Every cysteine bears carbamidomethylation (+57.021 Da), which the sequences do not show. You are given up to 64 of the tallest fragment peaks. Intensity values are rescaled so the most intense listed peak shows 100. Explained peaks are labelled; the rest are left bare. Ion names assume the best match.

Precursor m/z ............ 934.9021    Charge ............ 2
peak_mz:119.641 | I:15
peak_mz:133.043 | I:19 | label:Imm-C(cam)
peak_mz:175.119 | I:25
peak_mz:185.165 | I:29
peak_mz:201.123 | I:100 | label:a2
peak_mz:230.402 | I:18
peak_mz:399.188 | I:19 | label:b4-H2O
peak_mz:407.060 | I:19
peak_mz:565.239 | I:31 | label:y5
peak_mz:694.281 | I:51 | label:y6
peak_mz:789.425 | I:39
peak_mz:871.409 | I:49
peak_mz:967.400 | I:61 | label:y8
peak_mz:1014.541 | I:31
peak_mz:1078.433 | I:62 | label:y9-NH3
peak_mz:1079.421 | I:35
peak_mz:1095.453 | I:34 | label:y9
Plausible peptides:
1) DISTEEVQCIENCSGK | 0.90
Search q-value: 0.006 | Observed mass: 1867.790 Da

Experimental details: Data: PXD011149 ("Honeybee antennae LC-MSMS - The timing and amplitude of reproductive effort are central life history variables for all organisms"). Species sampled: Apis mellifera. Protease for the digest: trypsin. Analysis was carried out on Q Exactive.